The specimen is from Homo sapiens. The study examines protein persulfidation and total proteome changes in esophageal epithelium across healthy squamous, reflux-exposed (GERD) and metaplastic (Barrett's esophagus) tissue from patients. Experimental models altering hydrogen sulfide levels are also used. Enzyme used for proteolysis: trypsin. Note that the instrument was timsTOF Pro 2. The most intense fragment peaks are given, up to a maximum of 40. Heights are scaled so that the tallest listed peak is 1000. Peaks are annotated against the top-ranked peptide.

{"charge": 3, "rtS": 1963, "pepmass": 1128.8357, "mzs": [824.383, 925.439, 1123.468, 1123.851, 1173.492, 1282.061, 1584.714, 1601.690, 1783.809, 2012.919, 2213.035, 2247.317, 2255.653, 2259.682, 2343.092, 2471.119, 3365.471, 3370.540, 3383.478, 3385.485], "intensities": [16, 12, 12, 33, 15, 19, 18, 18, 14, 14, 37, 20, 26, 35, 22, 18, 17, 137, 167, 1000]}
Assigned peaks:
1601.690: y14
824.383: b8
925.439: b9
1584.714: b16
1783.809: b19
2012.919: b21
2213.035: b23
Possible identities:
- AHQTGETVTGSGTQTQAGATQTVEQDS[Formyl]SHQTGR - long shot, 10%
- AHQTGETVTGSGTQTQAGATQTVEQDSS[Formyl]HQTGR - long shot, 10%
- AHQTGETVTGSGTQTQAGATQTVEQDSSHQT[Formyl]GR - long shot, 10%